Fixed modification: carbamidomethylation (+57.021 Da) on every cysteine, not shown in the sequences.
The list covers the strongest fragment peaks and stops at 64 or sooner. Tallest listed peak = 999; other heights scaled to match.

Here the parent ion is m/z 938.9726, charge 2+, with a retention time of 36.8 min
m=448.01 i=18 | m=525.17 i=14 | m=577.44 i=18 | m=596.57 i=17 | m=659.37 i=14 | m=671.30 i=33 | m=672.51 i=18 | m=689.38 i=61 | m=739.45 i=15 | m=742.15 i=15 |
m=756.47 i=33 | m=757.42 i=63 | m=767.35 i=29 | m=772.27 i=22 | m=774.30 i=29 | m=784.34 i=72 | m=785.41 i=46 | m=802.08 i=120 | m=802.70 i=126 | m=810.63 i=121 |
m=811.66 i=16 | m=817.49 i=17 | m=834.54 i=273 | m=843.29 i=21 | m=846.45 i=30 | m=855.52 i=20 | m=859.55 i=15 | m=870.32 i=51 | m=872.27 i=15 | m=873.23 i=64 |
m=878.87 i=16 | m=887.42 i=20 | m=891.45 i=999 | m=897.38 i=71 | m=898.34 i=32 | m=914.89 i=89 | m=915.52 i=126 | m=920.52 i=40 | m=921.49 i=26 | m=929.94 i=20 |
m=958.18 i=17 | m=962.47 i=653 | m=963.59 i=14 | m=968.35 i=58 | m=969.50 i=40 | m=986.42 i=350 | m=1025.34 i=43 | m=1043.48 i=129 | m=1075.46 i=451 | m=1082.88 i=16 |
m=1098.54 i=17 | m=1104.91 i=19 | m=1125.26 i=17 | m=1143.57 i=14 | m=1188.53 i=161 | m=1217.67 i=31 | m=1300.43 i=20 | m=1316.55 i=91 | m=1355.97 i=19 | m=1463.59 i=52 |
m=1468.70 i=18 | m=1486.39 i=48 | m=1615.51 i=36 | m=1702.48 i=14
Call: IGGGEFQIIAGPCSVESR (almost certain)
Elemental formula: C80H129N23O27S; Monoisotopic mass: 1875.9149 Da; Precursor mass error: +8.4 ppm; Bond coverage: 8 of 17; Protein match: Phospho-2-dehydro-3-deoxyheptonate aldolase (aroF, A0A136WFW4); Taxon: Anaerotignum neopropionicum; Order not shown by the fragments: I1-E5, P12-C13, S14-R18
Fragment ions: 671.30: b7-H2O; 689.38: b7; 774.30: a8; 784.34: b8-H2O; 802.08: b8; 834.54: y7; 887.42: a9; 891.45: y8; 897.38: b9-H2O; 915.52: b9; 929.94: precursor-H2O++; 962.47: y9; 963.59: y9 isotope; 968.35: b10-H2O; 986.42: b10; 1025.34: b11-H2O; 1043.48: b11; 1075.46: y10; 1188.53: y11; 1300.43: b13; 1316.55: y12; 1463.59: y13

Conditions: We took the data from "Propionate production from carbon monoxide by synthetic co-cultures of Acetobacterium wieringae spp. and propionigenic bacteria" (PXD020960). Species listed for the study: Acetobacterium wieringae and Anaerotignum neopropionicum DSM 3847. Experimental condition: strain: Acetobacterium wieringae strain JM + Anaerotignum neopropionicum DSM 3847; material: cell pellet; treatment: carbon monoxide with 20 mM acetate; medium: basal medium with 1 mM formate, 0.1 g/L yeast extract, 20 mM acetate, CO/N2/CO2 (50:30:20) headspace; time: day 15; extract: SDS lysate, in-gel trypsin digest; fraction: gel slice 3. The peptides result from digestion with trypsin. Spectra were recorded on LTQ Orbitrap using CID fragmentation. Fragment tolerance: 0.5 m/z.